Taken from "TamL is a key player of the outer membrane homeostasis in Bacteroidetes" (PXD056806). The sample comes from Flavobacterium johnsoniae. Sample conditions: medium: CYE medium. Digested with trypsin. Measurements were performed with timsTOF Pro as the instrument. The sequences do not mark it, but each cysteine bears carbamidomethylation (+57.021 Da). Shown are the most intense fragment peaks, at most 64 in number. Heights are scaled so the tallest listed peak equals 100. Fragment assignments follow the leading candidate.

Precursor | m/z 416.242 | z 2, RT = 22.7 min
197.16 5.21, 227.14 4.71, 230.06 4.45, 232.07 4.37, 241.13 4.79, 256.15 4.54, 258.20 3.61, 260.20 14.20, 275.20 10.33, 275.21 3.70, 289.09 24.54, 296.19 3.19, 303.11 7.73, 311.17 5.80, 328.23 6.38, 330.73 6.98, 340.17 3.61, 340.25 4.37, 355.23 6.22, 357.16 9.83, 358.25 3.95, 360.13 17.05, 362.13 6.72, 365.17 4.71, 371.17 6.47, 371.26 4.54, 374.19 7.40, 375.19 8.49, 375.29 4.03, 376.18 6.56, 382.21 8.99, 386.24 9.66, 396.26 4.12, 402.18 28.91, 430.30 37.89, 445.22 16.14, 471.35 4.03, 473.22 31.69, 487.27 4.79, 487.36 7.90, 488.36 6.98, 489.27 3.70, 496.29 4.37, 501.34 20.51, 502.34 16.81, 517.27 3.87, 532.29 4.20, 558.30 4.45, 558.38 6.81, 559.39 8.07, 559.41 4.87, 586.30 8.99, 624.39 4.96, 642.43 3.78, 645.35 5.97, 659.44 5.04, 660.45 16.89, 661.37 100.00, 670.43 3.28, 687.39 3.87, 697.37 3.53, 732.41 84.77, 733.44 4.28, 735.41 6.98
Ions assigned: 260.20 is y(2) +IK, 430.30 is y(4) +GI, 501.34 is y(5) +A, 661.37 is y(6) +C, 732.41 is y(7) +A, 402.18 is b(4), 374.19 is a(4), 232.07 is AC internal, 289.09 is CAG internal, 303.11 is ACA internal, 355.23 is AGII internal, 360.13 is ACAG internal
Call: VACAGIIK
Assignment confidence: 99%
Molecular formula: C36H66N10O10S
Monoisotopic mass: 830.4684 Da
Explained intensity: 51%
Bond coverage: 5 of 7
Stretches of unproven order: G5-I6, I7-K8